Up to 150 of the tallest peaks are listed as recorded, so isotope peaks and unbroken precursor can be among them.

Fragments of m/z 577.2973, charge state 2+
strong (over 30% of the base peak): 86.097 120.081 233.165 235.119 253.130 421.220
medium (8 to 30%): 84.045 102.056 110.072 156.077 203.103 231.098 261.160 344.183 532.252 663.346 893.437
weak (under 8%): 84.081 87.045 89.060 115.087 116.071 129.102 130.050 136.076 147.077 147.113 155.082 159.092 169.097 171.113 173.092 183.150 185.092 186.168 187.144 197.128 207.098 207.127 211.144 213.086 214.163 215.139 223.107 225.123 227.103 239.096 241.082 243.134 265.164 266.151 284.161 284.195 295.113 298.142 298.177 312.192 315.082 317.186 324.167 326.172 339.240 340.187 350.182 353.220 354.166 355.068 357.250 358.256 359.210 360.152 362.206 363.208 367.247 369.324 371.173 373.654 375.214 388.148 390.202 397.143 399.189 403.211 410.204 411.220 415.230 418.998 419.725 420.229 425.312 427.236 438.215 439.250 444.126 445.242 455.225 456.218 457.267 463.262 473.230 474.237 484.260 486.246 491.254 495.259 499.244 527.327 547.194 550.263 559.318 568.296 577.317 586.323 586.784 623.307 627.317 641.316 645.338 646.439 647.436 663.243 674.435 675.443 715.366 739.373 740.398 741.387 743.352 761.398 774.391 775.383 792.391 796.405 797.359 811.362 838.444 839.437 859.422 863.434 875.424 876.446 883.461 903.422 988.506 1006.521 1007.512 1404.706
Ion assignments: 156.077 (y1) | 253.130 (y2) | 324.167 (y3) | 421.220 (y4) | 550.263 (y5) | 663.346 (y6) | 792.391 (y7) | 893.437 (y8) | 1006.521 (y9) | 261.160 (b2) | 362.206 (b3) | 491.254 (b4) | 235.119 (y2-H2O) | 403.211 (y4-H2O) | 532.252 (y5-H2O) | 645.338 (y6-H2O) | 875.424 (y8-H2O) | 438.215 (y8-H2O²⁺) | 988.506 (y9-H2O) | 586.323 (b5-H2O) | 715.366 (b6-H2O) | 883.461 (b8-H2O) | 233.165 (a2) | 568.296 (precursor-H2O²⁺) | 169.097 (internal-PA) | 187.144 (internal-LT-CO) | 197.128 (internal-LT-H2O) | 203.103 (internal-TE-CO) | 213.086 (internal-TE-H2O) | 215.139 (internal-LT) | 225.123 (internal-EL-H2O) | 227.103 (internal-EP) | 231.098 (internal-TE) | 243.134 (internal-EL) | 266.151 (internal-PAP) | 298.142 (internal-EPA) | 326.172 (internal-LTE-H2O) | 340.187 (internal-LEP) | 344.183 (internal-LTE) | 457.267 (internal-LTEL) | 84.045 (Imm-E-H2O) | 86.097 (Imm-L/I) | 102.056 (Imm-E) | 110.072 (Imm-H) | 120.081 (Imm-F) | 363.208 (b3 M+1)
Assignment: FLTELEPAPH [almost certain, 99%]
Formula: C54H80N12O16; Calculated mass: 1152.5815 Da; Precursor mass error: -1.3 ppm; Share of listed intensity explained: 77%; Cleavages seen: 9 of 9; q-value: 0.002; Taxon: Homo sapiens; Neutral mass: 1152.580 Da; Residues the ladder does not order: none

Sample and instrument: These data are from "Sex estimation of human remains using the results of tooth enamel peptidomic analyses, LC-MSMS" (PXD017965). Source species: Homo sapiens. Conditions of this sample: material: tooth enamel (archaeological remains). Enzyme field: none; sample not digested. Spectrometer: Q Exactive.